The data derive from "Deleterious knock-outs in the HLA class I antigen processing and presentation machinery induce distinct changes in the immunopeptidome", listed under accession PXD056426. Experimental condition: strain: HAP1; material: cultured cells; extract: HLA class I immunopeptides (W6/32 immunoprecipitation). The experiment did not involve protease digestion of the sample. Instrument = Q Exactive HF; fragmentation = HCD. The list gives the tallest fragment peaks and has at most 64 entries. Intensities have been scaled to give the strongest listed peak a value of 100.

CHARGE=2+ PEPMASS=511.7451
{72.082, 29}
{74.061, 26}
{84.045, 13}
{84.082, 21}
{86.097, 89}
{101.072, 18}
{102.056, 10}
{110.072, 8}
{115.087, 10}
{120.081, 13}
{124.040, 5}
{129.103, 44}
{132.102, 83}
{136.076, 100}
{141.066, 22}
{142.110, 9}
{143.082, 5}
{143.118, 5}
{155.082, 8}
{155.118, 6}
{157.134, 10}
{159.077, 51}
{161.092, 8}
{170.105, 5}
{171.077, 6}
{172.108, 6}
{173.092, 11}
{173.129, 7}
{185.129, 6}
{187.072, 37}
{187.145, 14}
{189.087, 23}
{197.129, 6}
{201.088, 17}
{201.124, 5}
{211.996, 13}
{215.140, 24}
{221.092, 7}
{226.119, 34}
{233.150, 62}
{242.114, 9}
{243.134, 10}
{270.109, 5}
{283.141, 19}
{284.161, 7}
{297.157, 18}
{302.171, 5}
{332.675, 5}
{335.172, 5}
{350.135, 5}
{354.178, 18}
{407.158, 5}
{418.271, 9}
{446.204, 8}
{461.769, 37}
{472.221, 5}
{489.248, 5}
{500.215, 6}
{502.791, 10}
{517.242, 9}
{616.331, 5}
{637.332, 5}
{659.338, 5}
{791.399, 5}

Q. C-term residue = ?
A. Leucine or isoleucine (L/I)

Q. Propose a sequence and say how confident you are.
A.
1. GEYGPQASTL | 0.99

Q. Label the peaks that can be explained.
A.
74.061 → imm T
84.045 → imm E-H2O
86.097 → imm L/I
101.072 → imm Q
102.056 → imm E
132.102 → y1
136.076 → imm Y
155.082 → internal GP
159.077 → a2
161.092 → internal ST-CO
171.077 → internal ST-H2O
187.072 → b2
189.087 → internal ST
215.140 → y2-H2O
221.092 → internal YG
226.119 → internal PQ
233.150 → y2
283.141 → internal GPQ
297.157 → internal PQA
302.171 → y3-H2O
350.135 → b3
354.178 → internal GPQA
407.158 → b4
446.204 → internal YGPQ
616.331 → y6

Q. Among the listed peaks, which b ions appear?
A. b2, b3 and b4.

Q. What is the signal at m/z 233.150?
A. At m/z 233.150 the ion is y2, which denotes the last 2 residues (TL), charge 1+.

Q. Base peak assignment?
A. It is imm Y at m/z 136.076: the immonium ion of tyrosine.

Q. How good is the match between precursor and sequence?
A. Expected m/z 511.7431; deviation +3.9 ppm.